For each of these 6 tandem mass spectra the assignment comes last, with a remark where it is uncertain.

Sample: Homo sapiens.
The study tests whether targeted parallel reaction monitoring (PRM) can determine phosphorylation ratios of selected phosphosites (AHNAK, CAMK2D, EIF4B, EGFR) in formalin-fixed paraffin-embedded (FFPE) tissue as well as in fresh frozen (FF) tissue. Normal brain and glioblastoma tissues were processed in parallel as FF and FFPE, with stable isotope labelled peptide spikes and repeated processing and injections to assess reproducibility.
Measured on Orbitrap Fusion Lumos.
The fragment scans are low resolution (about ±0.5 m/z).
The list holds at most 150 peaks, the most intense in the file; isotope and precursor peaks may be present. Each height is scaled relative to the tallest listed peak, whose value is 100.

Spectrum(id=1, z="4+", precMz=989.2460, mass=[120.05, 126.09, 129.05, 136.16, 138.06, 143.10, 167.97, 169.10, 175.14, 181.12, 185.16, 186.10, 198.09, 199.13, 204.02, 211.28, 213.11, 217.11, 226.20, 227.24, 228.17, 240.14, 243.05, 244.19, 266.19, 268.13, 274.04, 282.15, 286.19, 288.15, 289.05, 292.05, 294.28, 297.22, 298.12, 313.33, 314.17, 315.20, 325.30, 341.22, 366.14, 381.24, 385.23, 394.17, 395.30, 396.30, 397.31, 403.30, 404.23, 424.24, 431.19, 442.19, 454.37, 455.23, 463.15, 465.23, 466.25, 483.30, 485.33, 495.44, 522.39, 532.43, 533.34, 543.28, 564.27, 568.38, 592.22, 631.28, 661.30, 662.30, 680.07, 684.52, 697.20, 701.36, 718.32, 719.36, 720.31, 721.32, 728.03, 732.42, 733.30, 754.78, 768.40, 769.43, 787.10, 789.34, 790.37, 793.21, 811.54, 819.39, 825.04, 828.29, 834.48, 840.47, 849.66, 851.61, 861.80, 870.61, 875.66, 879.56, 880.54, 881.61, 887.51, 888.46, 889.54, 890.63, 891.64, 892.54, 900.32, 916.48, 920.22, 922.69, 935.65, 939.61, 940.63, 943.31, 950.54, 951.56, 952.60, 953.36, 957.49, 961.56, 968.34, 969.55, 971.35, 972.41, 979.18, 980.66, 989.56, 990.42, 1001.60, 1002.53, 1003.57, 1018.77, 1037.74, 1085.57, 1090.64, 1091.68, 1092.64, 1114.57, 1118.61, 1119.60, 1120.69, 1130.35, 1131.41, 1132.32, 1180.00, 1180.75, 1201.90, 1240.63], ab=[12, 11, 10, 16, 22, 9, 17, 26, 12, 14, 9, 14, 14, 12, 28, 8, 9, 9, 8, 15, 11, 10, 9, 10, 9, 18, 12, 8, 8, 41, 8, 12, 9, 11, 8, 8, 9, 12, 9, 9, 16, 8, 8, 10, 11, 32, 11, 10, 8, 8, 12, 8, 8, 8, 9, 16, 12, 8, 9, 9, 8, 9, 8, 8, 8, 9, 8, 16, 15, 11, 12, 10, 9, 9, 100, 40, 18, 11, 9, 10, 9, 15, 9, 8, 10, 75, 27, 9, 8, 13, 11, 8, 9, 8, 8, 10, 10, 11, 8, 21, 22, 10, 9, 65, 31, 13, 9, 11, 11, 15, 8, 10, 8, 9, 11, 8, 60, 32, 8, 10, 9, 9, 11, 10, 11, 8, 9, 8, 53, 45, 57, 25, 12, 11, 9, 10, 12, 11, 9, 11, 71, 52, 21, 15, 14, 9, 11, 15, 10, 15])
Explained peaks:
175.14	y1
288.15	y2
403.30	y3
661.30	y5
718.32	y6
789.34	y7
888.46	y8
1001.60	y9
1114.57	y10
385.23	b3
631.28	b5
732.42	b6
879.56	b7
950.54	b8
1118.61	b10
701.36	y6-NH3
532.43	y4 or b4
120.05	imm. F
719.36	y6 isotope
790.37	y7 isotope
889.54	y8 isotope
951.56	b8 isotope
1002.53	y9 isotope
1119.60	b10 isotope
Match: RVEFVTFAPAPPAQS(ph)PEEPVGAPAVQSILVAGEEDIR
Estimated confidence: moderate, 80%
Alternative assignments: RVEFVTFAPAPPAQSPEEPVGAPAVQS(ph)ILVAGEEDIR [very weak, 15%]
Species: Homo sapiens; Observed mass: 3952.955 Da

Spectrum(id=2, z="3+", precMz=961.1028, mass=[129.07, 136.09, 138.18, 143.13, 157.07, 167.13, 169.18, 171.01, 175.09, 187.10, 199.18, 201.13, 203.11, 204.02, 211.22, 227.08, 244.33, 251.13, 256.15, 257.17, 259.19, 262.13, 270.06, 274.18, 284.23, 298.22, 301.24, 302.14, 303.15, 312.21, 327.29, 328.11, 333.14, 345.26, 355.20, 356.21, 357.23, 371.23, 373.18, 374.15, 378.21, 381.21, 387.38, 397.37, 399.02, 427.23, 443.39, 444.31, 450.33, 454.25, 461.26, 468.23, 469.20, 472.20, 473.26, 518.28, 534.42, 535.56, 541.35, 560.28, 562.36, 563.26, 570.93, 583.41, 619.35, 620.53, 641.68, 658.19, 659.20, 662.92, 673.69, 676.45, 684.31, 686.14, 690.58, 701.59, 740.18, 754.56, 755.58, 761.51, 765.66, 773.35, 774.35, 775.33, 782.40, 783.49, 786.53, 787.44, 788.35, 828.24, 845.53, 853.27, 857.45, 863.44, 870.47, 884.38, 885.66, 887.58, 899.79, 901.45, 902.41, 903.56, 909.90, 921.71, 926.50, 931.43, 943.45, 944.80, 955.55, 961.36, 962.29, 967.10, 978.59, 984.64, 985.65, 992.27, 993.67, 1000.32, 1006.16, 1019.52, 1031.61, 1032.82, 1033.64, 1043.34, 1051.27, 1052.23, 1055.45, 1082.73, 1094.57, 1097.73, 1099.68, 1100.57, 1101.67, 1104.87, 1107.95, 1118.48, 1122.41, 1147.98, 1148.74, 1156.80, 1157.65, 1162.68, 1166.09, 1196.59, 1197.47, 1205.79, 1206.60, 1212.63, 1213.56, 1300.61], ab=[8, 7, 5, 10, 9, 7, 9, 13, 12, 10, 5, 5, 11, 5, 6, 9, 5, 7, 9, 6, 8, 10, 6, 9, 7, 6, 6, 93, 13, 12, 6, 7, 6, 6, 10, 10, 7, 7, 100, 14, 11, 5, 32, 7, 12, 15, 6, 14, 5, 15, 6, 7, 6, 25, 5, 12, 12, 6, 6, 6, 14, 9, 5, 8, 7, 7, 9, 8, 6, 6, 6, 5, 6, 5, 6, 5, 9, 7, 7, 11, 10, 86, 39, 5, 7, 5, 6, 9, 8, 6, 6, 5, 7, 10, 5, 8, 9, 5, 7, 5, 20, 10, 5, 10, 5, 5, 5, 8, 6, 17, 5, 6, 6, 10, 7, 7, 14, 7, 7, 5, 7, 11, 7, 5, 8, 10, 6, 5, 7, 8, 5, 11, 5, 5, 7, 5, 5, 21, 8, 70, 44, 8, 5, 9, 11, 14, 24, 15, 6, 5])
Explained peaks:
175.09	y1
262.13	y2
333.14	y3
461.26	y5
518.28	y6
619.35	y7
773.35	y9
387.38	y9(2+)
902.41	y10
1118.48	y12
993.67	y19(2+)
1100.57	y21(2+)
1205.79	y23(2+)
203.11	b2
302.14	b3
373.18	b4
472.20	b5
157.07	y1-H2O
884.38	y10-H2O
1147.98	y22-H2O(2+)
1196.59	y23-H2O(2+)
355.20	b4-H2O
454.25	b5-H2O
1006.16	b19-H3PO4(2+)
274.18	a3
1156.80	y22(2+) or y23-H3PO4(2+)
136.09	imm. Y
374.15	b4 isotope
473.26	b5 isotope
774.35	y9 isotope
903.56	y10 isotope
Match: SDVAVPLTLHGYS(ph)DLDSEEPGTGGAASR
Estimated confidence: weak, 50%
Alternative assignments: SDVAVPLTLHGYSDLDS(ph)EEPGTGGAASR [very weak, 35%]; SDVAVPLTLHGY(ph)SDLDSEEPGTGGAASR [very weak, 10%]; SDVAVPLT(ph)LHGYSDLDSEEPGTGGAASR [very weak, 5%]
Species: Homo sapiens; Observed mass: 2880.287 Da

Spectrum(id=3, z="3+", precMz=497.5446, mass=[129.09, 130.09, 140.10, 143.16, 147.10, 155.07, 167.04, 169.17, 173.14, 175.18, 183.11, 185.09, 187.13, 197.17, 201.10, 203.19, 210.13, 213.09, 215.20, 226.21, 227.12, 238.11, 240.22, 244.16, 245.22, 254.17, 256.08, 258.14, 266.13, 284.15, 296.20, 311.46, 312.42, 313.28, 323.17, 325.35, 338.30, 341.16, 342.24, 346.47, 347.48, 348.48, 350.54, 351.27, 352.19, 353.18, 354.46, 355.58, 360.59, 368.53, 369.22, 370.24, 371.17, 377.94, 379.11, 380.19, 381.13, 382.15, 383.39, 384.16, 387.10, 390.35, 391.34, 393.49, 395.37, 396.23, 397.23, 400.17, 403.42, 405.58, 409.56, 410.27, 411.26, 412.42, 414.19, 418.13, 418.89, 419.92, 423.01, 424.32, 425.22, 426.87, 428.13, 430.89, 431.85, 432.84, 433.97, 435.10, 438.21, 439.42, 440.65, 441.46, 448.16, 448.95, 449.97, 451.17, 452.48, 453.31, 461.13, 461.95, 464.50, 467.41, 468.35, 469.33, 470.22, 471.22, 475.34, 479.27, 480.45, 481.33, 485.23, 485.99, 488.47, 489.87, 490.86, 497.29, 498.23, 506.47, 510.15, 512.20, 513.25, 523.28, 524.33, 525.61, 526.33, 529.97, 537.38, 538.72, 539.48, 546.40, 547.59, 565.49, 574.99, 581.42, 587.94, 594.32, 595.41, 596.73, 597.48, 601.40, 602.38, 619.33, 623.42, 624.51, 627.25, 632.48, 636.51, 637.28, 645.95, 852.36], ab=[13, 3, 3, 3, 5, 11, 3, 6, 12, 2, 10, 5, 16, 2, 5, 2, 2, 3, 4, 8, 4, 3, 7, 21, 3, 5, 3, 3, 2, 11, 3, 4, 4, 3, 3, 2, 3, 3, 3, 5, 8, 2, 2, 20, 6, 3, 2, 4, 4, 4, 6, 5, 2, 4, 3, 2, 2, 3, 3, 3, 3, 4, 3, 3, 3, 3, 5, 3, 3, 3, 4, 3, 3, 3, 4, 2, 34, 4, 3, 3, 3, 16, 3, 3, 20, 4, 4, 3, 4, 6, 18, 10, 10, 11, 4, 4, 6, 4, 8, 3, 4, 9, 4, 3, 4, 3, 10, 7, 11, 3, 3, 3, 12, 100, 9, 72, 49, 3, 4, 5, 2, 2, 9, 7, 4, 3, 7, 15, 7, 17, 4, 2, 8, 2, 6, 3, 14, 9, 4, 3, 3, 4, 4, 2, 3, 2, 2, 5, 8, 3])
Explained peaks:
147.10	y1
244.16	y2
512.20	y4
627.25	y5
852.36	y7
426.87	y7(2+)
538.72	y9(2+)
595.41	y10(2+)
201.10	b2
129.09	y1-H2O
226.21	y2-H2O
414.19	y4-H3PO4
461.13	y8-H3PO4(2+)
546.40	y10-H3PO4(2+)
596.73	y11-H3PO4(2+)
183.11	b2-H2O
284.15	b3-H2O
173.14	a2
489.87	y9-H3PO4(2+) or b9(2+)
513.25	y4 isotope
Match: EATLGS(ph)PKDTS(ph)PK
Estimated confidence: moderate, 75%
Alternative assignments: EATLGS(ph)PKDT(ph)SPK [very weak, 20%]
Species: Homo sapiens; Observed mass: 1489.612 Da

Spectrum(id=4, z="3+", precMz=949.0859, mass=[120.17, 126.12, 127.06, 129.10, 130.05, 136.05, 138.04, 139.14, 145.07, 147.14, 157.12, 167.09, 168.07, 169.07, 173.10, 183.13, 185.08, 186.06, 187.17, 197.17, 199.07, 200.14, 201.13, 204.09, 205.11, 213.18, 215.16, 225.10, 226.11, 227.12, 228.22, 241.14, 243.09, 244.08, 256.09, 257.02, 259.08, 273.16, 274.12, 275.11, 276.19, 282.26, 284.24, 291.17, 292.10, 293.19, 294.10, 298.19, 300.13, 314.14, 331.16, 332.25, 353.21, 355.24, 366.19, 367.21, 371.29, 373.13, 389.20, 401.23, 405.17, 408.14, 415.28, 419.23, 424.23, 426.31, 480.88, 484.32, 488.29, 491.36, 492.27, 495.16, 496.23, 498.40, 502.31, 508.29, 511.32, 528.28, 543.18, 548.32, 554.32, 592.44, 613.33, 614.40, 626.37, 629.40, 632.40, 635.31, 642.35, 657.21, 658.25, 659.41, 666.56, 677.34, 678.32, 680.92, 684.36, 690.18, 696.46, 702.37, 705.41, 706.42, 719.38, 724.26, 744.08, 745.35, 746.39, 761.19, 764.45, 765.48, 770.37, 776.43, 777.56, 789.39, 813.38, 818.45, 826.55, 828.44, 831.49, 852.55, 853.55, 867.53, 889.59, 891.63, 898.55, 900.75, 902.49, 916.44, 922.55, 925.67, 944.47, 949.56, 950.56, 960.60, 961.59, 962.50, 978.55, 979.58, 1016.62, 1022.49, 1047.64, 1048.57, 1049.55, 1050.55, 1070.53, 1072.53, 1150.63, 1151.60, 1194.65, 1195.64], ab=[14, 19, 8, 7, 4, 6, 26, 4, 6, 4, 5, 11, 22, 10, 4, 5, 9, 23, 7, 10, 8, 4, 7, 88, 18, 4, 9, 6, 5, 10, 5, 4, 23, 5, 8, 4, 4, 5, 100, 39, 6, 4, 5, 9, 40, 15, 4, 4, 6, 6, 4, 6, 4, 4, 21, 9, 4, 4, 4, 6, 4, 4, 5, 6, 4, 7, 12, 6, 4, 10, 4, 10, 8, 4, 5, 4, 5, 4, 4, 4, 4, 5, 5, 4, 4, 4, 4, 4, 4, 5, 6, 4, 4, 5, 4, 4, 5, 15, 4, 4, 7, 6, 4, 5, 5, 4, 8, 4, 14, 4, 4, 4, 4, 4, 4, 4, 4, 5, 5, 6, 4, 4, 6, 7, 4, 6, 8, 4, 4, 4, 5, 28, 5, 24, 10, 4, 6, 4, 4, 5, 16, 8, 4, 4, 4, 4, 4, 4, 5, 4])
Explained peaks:
147.14	y1
204.09	y2
291.17	y3
491.36	y5
764.45	y7
960.60	y9
480.88	y9(2+)
1047.64	y10
1194.65	y11
690.18	y13(2+)
243.09	b2
300.13	b3
415.28	b4
831.49	b8
944.47	b9
274.12	y3-NH3
746.39	y7-H2O
1070.53	b11-H3PO4
215.16	a2
120.17	imm. F
492.27	y5 isotope
765.48	y7 isotope
961.59	y9 isotope
1048.57	y10 isotope
1195.64	y11 isotope
Match: LEGDAEESLGS(ph)PSDPSFSPVSWSISGK
Estimated confidence: moderate, 70%
Alternative assignments: LEGDAEESLGSPS(ph)DPSFSPVSWSISGK [very weak, 20%]; LEGDAEESLGSPSDPS(ph)FSPVSWSISGK [very weak, 5%]
Species: Homo sapiens; Observed mass: 2844.236 Da

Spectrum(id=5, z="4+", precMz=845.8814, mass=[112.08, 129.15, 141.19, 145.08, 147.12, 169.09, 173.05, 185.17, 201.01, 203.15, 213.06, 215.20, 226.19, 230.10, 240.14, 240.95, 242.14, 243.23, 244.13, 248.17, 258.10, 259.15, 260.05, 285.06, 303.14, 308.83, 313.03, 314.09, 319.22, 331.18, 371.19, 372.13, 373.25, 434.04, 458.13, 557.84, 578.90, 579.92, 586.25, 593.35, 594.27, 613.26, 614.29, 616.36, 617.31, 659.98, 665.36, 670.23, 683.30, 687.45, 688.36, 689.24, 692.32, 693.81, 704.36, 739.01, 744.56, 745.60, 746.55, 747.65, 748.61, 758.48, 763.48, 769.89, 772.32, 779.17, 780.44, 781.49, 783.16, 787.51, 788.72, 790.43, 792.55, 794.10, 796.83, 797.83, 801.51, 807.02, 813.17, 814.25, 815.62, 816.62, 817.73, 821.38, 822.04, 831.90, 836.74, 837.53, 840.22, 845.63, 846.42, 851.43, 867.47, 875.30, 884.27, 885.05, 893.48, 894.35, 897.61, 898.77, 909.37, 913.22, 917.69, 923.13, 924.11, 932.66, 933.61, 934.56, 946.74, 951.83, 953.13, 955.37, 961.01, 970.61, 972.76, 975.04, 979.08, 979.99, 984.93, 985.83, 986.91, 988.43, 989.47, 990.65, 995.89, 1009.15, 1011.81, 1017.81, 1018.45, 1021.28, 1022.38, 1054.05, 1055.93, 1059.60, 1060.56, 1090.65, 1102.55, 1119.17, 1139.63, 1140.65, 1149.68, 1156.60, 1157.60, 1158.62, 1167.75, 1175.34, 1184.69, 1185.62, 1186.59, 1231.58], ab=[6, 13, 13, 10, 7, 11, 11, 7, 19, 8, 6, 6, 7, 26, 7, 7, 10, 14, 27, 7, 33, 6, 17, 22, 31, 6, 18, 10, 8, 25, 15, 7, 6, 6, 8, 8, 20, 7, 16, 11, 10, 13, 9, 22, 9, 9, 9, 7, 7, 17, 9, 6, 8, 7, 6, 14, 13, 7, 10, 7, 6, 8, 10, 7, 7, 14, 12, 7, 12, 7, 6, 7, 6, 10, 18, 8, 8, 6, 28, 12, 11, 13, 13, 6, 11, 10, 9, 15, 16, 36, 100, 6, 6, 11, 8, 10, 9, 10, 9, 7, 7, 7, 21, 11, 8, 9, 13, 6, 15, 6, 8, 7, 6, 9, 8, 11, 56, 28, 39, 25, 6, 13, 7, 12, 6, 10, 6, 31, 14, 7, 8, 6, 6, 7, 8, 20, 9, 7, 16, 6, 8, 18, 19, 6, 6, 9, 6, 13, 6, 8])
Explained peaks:
147.12	y1
244.13	y2
616.36	y6
687.45	y7
917.69	y9
1059.60	y11
1156.60	y12
578.90	y12(2+)
933.61	y18(2+)
1184.69	y24(2+)
1017.81	y31(3+)
203.15	b2
260.05	b3
331.18	b4
586.25	b7
1157.60	b13
758.48	b17(2+)
807.02	b18(2+)
129.15	y1-H2O
226.19	y2-H2O
242.14	b3-H2O
683.30	b8-H2O
885.05	y17(2+) or b20-H2O(2+)
984.93	y31-H3PO4(3+) or y30(3+)
617.31	y6 isotope
688.36	y7 isotope
1158.62	b13 isotope
Match: SDGAPASDSKPGSSEAAPSSKET(ph)PAATEAPSSTPK
Estimated confidence: weak, 60%
Alternative assignments: SDGAPASDSKPGSSEAAPS(ph)SKETPAATEAPSSTPK [very weak, 15%]; SDGAPASDSKPGSSEAAPSS(ph)KETPAATEAPSSTPK [very weak, 5%]; SDGAPASDSKPGSS(ph)EAAPSSKETPAATEAPSSTPK [very weak, 5%]
Species: Homo sapiens; Observed mass: 3379.496 Da

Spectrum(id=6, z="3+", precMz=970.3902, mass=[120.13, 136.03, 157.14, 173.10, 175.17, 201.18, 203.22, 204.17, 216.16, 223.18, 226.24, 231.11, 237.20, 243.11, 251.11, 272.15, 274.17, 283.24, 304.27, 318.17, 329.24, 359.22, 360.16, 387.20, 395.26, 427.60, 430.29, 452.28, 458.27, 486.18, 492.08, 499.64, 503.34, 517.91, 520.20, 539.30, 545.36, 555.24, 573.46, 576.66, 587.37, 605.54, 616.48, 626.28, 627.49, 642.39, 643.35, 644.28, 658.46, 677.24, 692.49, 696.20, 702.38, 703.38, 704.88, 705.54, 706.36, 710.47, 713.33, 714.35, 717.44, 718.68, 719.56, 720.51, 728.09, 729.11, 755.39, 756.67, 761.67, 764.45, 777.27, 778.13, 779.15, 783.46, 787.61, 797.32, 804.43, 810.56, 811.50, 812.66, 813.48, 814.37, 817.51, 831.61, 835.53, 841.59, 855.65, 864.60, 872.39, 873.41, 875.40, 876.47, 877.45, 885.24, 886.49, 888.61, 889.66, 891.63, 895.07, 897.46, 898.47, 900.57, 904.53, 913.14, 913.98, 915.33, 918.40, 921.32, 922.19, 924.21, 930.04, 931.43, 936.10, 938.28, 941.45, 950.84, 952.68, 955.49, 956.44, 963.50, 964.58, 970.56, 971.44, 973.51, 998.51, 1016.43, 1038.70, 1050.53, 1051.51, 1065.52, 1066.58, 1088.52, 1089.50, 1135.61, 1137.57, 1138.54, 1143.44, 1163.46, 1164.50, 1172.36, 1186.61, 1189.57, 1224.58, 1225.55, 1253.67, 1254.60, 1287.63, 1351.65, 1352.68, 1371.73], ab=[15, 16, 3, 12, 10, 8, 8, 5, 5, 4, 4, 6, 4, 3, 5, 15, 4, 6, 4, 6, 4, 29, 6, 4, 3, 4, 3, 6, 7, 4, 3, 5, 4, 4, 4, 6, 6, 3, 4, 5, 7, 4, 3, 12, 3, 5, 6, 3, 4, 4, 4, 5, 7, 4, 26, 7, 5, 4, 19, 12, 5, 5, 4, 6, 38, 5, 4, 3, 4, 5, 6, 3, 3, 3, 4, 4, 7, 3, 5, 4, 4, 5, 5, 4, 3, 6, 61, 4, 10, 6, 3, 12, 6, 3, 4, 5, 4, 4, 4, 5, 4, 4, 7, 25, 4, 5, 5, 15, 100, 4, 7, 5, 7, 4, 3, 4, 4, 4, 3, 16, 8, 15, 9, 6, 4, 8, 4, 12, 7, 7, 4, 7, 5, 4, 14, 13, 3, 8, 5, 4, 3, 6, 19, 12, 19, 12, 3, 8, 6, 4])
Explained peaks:
175.17	y1
272.15	y2
359.22	y3
458.27	y4
587.37	y5
702.38	y6
817.51	y7
904.53	y8
201.18	b2
503.34	b5
1143.44	b11
973.51	y9-H3PO4
1088.52	y10-H3PO4
1189.57	y11-H3PO4
876.47	b9-NH3
173.10	a2
136.03	imm. Y
360.16	y3 isotope
703.38	y6 isotope
877.45	b9-NH3 isotope
1089.50	y10-H3PO4 isotope
Match: SISQSSTDSYSSAASYTDS(ph)SDDEVSPR
Estimated confidence: very weak, 35%
Alternative assignments: SIS(ph)QSSTDSYSSAASYTDSSDDEVSPR [very weak, 15%]; SISQS(ph)STDSYSSAASYTDSSDDEVSPR [very weak, 15%]; SISQSS(ph)TDSYSSAASYTDSSDDEVSPR [very weak, 10%]
Observed mass: 2908.149 Da